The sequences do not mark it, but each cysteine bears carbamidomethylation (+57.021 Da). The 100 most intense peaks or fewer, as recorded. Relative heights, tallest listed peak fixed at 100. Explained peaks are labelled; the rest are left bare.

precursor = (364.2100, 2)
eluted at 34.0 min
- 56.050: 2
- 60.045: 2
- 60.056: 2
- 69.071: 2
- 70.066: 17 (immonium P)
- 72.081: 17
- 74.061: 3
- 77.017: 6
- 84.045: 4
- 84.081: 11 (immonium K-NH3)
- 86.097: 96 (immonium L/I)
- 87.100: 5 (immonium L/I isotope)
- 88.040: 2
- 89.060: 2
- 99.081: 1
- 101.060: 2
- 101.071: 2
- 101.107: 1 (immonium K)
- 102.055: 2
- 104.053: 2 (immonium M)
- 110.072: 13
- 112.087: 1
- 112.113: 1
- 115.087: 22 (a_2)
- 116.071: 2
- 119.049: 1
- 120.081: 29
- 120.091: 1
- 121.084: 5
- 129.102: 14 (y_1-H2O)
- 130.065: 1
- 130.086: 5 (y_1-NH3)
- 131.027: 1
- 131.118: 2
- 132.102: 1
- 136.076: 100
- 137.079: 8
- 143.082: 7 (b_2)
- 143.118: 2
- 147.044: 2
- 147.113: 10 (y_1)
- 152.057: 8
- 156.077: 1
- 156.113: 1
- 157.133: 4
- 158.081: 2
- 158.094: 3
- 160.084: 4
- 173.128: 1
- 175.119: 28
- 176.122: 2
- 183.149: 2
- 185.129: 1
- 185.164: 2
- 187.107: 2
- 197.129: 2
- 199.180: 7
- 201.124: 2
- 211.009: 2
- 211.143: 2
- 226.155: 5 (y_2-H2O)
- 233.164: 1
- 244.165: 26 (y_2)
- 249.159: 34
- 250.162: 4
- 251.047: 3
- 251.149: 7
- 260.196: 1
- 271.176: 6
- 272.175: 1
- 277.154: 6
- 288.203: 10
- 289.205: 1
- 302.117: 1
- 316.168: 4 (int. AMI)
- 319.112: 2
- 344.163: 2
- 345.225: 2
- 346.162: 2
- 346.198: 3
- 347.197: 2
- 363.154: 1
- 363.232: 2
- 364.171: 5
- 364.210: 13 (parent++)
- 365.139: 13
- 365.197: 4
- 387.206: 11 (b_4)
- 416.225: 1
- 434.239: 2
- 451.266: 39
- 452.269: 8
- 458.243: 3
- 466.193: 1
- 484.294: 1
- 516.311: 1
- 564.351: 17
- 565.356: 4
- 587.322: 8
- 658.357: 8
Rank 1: AAMIPPK
Estimated confidence: fairly confident
Mods: none
Monoisotopic mass: 726.4098 Da
Explained intensity: 33%
Bonds covered: 4 of 6
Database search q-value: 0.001
From protein: Inactive tyrosine-protein kinase PEAK1 (PEAK1, Q9H792)
Measured neutral mass: 726.405 Da
Stretches of unproven order: M3-I4

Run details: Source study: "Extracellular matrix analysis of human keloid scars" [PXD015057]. The sample comes from Homo sapiens. The sample: material: dermis (de-epithelialized skin); extract: 0.5 M sodium chloride (loosely bound ECM fraction). Proteins were proteolysed with trypsin. The experiment used Q Exactive as its mass spectrometer.